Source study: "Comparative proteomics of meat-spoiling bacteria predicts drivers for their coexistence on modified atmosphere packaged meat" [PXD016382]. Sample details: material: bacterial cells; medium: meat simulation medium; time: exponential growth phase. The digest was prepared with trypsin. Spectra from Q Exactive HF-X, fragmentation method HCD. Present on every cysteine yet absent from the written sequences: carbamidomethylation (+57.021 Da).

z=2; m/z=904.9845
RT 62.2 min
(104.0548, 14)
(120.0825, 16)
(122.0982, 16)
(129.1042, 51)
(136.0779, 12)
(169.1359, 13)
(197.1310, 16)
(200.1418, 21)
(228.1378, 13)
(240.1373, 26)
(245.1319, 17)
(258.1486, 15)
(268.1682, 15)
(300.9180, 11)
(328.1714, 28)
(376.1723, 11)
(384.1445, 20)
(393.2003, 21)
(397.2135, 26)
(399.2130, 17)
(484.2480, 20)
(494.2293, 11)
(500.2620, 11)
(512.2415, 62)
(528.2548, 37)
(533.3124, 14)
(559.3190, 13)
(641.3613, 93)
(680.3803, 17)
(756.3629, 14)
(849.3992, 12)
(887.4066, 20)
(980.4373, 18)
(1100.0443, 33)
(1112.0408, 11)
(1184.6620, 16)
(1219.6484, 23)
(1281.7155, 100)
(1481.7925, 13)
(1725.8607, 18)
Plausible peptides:
- MPVAEPPAENIVAMIAR - good, 90%
Modified residues: none; Elemental formula: C79H133N21O23S2; Precursor error: +12.1 ppm; Bonds covered: 4 of 16; Precursor neutral mass: 1807.954 Da; Residues whose order the peaks leave open: M1-V3, P7-R17
Peaks accounted for: imm(M) = 104.0548, int PVA = 268.1682, b(3) = 328.1714, int PVAE = 397.2135, b(4) = 399.2130, a(5) = 500.2620, b(5) = 528.2548, y(12)++ = 641.3613, y(11) = 1184.6620, y(12) = 1281.7155, y(14) = 1481.7925